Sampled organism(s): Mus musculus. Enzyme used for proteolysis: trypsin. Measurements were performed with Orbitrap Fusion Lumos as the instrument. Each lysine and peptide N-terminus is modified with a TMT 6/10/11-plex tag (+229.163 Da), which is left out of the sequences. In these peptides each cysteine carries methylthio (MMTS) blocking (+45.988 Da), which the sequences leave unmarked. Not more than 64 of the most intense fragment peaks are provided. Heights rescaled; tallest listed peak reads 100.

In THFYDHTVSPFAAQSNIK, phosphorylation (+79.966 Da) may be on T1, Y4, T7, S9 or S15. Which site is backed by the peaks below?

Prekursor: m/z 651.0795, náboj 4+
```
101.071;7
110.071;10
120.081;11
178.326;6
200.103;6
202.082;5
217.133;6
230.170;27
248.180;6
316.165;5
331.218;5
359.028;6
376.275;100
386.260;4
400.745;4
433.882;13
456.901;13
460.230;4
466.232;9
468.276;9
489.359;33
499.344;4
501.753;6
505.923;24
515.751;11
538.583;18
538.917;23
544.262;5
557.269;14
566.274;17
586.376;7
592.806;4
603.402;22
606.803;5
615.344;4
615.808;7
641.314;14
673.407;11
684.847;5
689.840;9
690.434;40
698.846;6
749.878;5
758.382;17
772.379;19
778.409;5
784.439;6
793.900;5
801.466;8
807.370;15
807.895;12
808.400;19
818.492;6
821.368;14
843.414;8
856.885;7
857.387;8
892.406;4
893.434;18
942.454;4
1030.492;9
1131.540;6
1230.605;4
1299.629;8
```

S9 carries the modification: THFYDHTVS(ph)PFAAQSNIK. The assignment to S9 agrees with b7++ at 566.274, b8++ at 615.808 and b7 at 1131.540, while the assignment to T7 does not. Placement on S9 fits b6++ at 515.751, b7++ at 566.274 and b5 at 893.434; placement on Y4 does not. Judged by y4 at 690.434, b11++ at 821.368 and b12++ at 856.885, the fit is to S9 and not to S15.

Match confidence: very strong
Marked peaks: 376.275: y1, 690.434: y4, 489.359: y2, 230.170: intact tag, 603.402: y3, 772.379: b11-H3PO4++, 808.400: b12-H3PO4++ isotope, 893.434: b5, 566.274: b7++, 557.269: b7-H2O++, 821.368: b11++, 807.895: b12-H3PO4++, 673.407: y4-NH3, 515.751: b6++, 120.081: imm F, 110.071: imm H, 1030.492: b6, 468.276: b2, 857.387: b12++ isotope, 801.466: y5-NH3, 1299.629: b9-H3PO4, 843.414: b13-H3PO4++, 856.885: b12++, 101.071: imm Q, 586.376: y3-NH3, 615.808: b8++, 818.492: y5, 200.103: int(AQ), 1131.540: b7, 698.846: b10-H3PO4++, 606.803: b8-H2O++, 202.082: int(SN), 778.409: b4, 316.165: int(PFA), 331.218: b1, 400.745: y5-H2O++, 1230.605: b8, 892.406: b13++, 615.344: b3